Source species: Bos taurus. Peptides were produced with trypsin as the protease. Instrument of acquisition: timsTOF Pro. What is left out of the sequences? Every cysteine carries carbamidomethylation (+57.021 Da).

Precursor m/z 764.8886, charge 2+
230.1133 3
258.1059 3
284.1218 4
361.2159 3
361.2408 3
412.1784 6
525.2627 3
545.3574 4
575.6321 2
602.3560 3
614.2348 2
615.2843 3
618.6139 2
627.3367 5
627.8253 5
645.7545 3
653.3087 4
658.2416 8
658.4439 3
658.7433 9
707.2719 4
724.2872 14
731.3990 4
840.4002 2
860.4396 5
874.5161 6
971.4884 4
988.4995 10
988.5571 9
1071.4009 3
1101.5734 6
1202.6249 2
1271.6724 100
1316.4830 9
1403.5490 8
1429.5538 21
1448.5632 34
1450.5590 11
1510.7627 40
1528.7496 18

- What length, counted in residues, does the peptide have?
  The peptide is 14 residues long.

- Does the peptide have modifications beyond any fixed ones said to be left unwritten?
  No, there is none to report.

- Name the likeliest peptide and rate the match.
  QEPGENSEILATLK, 99%

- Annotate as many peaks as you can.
  230.1133 (a2); 258.1059 (b2); 284.1218 (internal EPG); 361.2408 (y3); 412.1784 (b4); 545.3574 (y5); 614.2348 (internal PGENSE); 627.3367 (y12-H2O++); 627.8253 (y12-NH3++); 658.4439 (y6); 724.2872 (b7-H2O); 874.5161 (y8); 988.5571 (y9); 1271.6724 (y12)

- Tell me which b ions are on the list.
  b2 and b4.

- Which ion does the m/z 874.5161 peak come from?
  What appears at m/z 874.5161 is y8, namely the last 8 residues (SEILATLK), charge 1+.

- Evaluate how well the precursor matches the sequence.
  That is an error of -10.1 ppm, since the calculated m/z is 764.8963.